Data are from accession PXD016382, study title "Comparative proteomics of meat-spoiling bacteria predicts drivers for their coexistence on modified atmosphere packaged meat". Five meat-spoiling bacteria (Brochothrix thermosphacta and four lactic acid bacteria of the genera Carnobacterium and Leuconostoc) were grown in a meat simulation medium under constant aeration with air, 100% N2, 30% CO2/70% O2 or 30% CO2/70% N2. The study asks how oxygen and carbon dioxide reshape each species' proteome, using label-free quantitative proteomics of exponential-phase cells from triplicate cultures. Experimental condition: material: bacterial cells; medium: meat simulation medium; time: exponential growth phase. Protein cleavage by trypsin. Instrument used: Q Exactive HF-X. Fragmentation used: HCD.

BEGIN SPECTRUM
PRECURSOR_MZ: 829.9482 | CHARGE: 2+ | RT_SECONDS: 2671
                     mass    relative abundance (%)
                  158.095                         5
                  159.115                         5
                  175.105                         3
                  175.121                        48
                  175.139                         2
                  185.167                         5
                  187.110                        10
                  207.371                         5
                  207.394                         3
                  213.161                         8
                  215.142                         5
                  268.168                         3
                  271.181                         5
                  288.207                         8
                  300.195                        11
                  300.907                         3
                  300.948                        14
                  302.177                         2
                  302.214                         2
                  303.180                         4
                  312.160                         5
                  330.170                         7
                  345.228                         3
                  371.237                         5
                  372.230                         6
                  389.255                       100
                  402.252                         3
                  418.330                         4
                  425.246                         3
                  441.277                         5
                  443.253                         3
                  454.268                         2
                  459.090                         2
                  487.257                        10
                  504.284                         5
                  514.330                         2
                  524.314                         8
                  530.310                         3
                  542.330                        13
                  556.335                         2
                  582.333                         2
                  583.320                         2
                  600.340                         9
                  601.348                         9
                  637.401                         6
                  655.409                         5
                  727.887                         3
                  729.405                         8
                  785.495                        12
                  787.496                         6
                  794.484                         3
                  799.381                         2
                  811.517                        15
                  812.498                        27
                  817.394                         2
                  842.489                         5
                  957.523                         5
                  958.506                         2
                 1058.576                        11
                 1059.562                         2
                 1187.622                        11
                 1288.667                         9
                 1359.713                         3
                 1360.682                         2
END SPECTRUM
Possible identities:
- SVLATETDIQAQVQR	firm, 99%
PTMs: none
Formula: C69H119N21O26
Calculated mass: 1657.8635 Da
Mass error: +11.0 ppm
Bonds covered: 13 of 14
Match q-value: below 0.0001
Precursor neutral mass: 1657.882 Da
Order not shown by the fragments: S1-V2
Assignments: 158.095 y1-NH3; 159.115 a2; 175.121 y1; 187.110 b2; 300.195 b3; 303.180 y2; 312.160 TDI-H2O internal; 330.170 TDI internal; 371.237 b4; 402.252 y3; 454.268 b5-H2O; 530.310 y4; 583.320 b6-H2O; 601.348 y5; 727.887 y13-H2O^2; 729.405 y6; 799.381 b8-H2O; 817.394 b8; 842.489 y7; 957.523 y8; 1058.576 y9; 1187.622 y10; 1288.667 y11; 1359.713 y12